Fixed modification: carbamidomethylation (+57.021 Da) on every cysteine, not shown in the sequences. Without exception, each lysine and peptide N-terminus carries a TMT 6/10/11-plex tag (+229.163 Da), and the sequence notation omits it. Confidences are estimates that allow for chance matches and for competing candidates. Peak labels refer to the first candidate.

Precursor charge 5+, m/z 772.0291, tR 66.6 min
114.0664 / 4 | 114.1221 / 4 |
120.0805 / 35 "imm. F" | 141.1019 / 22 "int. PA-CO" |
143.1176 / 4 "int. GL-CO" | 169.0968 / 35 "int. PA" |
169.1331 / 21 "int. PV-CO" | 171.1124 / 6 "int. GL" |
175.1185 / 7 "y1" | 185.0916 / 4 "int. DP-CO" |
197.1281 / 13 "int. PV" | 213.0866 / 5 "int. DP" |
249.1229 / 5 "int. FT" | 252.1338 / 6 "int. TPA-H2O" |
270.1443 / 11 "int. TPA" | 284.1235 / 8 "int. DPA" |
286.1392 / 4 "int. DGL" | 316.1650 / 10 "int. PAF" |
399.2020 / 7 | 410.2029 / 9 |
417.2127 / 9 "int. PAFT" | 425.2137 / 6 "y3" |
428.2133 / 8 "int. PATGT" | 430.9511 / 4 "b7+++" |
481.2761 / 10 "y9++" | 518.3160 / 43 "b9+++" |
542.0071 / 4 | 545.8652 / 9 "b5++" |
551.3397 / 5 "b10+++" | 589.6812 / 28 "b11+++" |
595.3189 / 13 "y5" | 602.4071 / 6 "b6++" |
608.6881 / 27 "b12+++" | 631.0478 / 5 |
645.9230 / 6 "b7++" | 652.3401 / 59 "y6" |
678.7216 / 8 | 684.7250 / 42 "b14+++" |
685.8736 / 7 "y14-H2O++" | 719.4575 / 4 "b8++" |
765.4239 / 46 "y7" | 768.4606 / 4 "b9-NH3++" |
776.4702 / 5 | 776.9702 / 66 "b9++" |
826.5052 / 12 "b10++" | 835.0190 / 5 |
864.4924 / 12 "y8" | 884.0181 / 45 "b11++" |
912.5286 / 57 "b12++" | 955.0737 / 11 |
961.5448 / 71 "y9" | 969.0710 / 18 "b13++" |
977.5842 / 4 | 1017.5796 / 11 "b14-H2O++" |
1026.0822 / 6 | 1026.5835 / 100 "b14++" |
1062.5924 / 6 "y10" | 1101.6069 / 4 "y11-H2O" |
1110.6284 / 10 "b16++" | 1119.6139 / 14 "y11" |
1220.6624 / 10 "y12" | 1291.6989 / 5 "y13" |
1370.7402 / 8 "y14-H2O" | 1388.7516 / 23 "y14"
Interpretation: KRPIHLSFDVDGLDPAFTPATGTPVLGGLSYR
Match probability: 99%
Mods: only the fixed ones; Formula: C171[13C]8H281N43[15N]2O49; Calculated mass: 3855.1089 Da; Share of listed intensity explained: 93%; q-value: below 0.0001

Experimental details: Derived from Mus musculus. Digestion: trypsin. These are HCD spectra acquired on Orbitrap Exploris 240.